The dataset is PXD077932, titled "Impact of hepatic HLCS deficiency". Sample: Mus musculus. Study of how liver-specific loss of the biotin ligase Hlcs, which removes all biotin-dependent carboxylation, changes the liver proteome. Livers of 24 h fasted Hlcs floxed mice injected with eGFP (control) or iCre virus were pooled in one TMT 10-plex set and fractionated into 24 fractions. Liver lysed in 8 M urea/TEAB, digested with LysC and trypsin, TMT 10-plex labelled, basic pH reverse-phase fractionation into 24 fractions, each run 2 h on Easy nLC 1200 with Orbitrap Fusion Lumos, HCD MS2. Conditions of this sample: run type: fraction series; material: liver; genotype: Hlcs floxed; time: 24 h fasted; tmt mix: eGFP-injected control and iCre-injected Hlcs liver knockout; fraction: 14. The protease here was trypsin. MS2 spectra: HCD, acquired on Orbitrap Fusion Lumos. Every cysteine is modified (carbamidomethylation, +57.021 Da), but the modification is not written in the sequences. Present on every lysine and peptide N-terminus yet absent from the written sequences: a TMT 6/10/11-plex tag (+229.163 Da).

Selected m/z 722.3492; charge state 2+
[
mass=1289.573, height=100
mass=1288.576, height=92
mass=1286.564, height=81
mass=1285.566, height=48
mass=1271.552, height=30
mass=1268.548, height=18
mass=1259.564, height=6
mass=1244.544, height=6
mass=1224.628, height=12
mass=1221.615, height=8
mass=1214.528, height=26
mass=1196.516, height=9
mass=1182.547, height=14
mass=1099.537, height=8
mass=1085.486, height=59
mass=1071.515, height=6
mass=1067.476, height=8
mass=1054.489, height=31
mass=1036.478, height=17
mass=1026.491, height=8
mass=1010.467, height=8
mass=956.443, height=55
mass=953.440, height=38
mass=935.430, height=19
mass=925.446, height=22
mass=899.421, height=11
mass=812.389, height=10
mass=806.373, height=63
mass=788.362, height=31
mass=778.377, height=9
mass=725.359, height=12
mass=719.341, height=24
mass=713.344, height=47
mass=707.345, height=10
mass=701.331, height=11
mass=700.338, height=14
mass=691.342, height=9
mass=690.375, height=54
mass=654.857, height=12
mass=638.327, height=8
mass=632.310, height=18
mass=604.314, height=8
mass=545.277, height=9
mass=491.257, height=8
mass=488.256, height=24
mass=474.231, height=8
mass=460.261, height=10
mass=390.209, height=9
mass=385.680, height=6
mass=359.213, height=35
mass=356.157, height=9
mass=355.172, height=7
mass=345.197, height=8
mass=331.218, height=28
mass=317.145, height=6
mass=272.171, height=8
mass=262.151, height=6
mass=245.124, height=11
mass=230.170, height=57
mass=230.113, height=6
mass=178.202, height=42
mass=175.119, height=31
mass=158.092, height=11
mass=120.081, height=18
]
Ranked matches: {"EEGSSSFTQSR": "99%"}
Modifications: only the fixed ones | Chemical formula: C56[13C]4H95N16[15N]O24 | Error: -0.1 ppm | Explained intensity: 57% | Cleavages seen: 10 of 10 | Protein match: Semaphorin-4G (Sema4g, Q9WUH7) | Organism: Mus musculus | Observed mass: 1442.684 Da | Order taken from the database: none
Labelled peaks: 120.081 imm F; 158.092 y1-NH3; 175.119 y1; 230.113 int(TQ); 230.170 cleaved tag; 245.124 y2-NH3; 262.151 y2; 317.145 int(TQS); 331.218 a1; 359.213 b1; 390.209 y3; 460.261 a2; 474.231 y4-NH3; 488.256 b2; 491.257 y4; 545.277 b3; 604.314 a4; 632.310 b4; 638.327 y5; 691.342 a5; 701.331 b5-H2O; 707.345 y6-H2O; 713.344 prec-H2O^2+; 719.341 b5; 725.359 y6; 778.377 a6; 788.362 b6-H2O; 806.373 b6; 812.389 y7; 899.421 y8; 925.446 a7; 935.430 b7-H2O; 953.440 b7; 956.443 y9; 1026.491 a8; 1036.478 b8-H2O; 1054.489 b8; 1067.476 y10-H2O; 1085.486 y10; 1182.547 b9